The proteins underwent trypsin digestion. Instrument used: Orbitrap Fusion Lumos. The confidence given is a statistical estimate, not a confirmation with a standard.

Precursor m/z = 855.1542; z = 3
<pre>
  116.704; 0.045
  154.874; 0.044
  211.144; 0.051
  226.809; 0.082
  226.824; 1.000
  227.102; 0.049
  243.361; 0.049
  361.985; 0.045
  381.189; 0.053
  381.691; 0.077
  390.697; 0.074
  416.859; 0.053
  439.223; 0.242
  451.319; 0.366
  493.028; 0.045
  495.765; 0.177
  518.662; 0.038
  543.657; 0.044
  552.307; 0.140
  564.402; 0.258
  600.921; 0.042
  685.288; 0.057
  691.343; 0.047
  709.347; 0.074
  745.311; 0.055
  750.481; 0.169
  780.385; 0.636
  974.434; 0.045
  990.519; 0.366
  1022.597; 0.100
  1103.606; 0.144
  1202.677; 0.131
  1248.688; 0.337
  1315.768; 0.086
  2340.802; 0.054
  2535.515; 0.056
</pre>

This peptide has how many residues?
19 amino acid residues.

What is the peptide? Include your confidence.
(+304.21)-EGMSAPLLVLPESGGAWLK(+304.21)
ID confidence: 99%

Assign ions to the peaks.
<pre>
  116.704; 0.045 ?
  154.874; 0.044 ?
  211.144; 0.051 internal-PL
  226.809; 0.082 ?
  226.824; 1.000 ?
  227.102; 0.049 internal-PE
  243.361; 0.049 ?
  361.985; 0.045 ?
  381.189; 0.053 ?
  381.691; 0.077 ?
  390.697; 0.074 ?
  416.859; 0.053 ?
  439.223; 0.242 ?
  451.319; 0.366 y1
  493.028; 0.045 ?
  495.765; 0.177 ?
  518.662; 0.038 ?
  543.657; 0.044 ?
  552.307; 0.140 ?
  564.402; 0.258 y2
  600.921; 0.042 ?
  685.288; 0.057 ?
  691.343; 0.047 b4-18
  709.347; 0.074 b4
  745.311; 0.055 ?
  750.481; 0.169 y3
  780.385; 0.636 b5
  974.434; 0.045 ?
  990.519; 0.366 b7
  1022.597; 0.100 y7
  1103.606; 0.144 b8
  1202.677; 0.131 b9
  1248.688; 0.337 y9
  1315.768; 0.086 b10
  2340.802; 0.054 ?
  2535.515; 0.056 ?
</pre>

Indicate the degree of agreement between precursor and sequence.
Since the calculated m/z is 855.1532, the error works out to +1.2 ppm.